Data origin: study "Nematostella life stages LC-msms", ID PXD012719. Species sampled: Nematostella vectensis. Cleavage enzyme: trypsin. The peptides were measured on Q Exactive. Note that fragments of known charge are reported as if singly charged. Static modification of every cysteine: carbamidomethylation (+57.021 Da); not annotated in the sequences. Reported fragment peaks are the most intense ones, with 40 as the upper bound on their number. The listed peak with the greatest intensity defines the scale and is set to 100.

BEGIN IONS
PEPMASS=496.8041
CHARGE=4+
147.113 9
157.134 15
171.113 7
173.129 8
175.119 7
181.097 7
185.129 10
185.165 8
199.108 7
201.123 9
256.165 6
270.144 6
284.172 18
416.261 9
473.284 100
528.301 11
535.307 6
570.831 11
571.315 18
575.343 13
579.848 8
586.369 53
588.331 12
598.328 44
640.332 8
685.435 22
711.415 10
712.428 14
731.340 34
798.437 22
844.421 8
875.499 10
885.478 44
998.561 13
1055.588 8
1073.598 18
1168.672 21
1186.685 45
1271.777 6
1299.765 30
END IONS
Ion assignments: {"157.134": "int(AL-CO)", "171.113": "int(VA)", "175.119": "y1+", "181.097": "int(PT-H2O)", "185.129": "int(AL)", "199.108": "int(PT)", "416.261": "y4+", "473.284": "y5+", "528.301": "b10-H2O++", "586.369": "y6+", "685.435": "y7+", "875.499": "b8+", "1055.588": "b10-H2O+", "1073.598": "b10+", "1168.672": "b11-H2O+", "1186.685": "b11+", "1271.777": "a12+", "1299.765": "b12+"}
Sequences that fit:
- KKGVAEVYPTIIVLGALGR (99%)
Mods: none; Molecular formula: C92H158N24O24; Protein match: Saccharopine dehydrogenase [NAD(+), L-lysine-forming] (NEMVEDRAFT_v1g165768, A7S2W5); Location: 189-207